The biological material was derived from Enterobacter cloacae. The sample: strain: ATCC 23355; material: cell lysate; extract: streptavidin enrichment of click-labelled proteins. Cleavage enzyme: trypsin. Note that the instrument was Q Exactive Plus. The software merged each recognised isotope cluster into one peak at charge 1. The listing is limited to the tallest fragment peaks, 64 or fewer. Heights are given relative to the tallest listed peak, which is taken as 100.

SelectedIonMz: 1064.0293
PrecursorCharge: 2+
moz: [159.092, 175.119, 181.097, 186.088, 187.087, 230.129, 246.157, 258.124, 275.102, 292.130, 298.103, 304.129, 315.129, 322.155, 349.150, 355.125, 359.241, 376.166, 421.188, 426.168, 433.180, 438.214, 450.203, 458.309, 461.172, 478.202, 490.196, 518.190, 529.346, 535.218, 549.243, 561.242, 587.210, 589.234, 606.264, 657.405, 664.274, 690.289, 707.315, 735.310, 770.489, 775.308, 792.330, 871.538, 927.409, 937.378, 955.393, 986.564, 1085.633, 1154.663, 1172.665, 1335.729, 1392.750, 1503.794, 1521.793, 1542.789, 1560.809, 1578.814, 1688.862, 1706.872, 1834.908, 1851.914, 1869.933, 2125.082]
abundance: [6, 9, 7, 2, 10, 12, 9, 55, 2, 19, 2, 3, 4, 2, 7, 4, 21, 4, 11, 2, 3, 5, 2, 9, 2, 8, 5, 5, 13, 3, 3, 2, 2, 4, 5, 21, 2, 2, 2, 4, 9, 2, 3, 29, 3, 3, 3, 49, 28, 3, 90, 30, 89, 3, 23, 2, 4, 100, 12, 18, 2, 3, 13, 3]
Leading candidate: AWYQGEGYSVDTIQAVLAR [confident, 99%]
Molecular formula: C96H143N25O30; Theoretical neutral mass: 2126.0433 Da; Mass error: +0.4 ppm; Bond coverage: 17 of 18; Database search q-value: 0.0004; Source protein: Glycine--tRNA ligase beta subunit (glyS, A0A7H8UBP0); Protein positions: 534-552; Organism: Enterobacter cloacae; Precursor neutral mass: 2126.044 Da
Annotation: 159.092 -> W immonium, 175.119 -> y1, 186.088 -> internal QG, 230.129 -> a2, 246.157 -> y2, 258.124 -> b2, 292.130 -> internal YQ, 315.129 -> internal QGE, 349.150 -> internal YQG, 359.241 -> y3, 421.188 -> b3, 458.309 -> y4, 529.346 -> y5, 549.243 -> b4, 606.264 -> b5, 657.405 -> y6, 707.315 -> a6, 735.310 -> b6, 770.489 -> y7, 775.308 -> b7-NH3, 792.330 -> b7, 871.538 -> y8, 937.378 -> b8-H2O, 955.393 -> b8, 986.564 -> y9, 1085.633 -> y10, 1154.663 -> y11-H2O, 1172.665 -> y11, 1335.729 -> y12, 1392.750 -> y13, 1503.794 -> y14-H2O, 1521.793 -> y14, 1560.809 -> y15-H2O, 1578.814 -> y15, 1688.862 -> y16-H2O, 1706.872 -> y16, 1851.914 -> y17-H2O, 1869.933 -> y17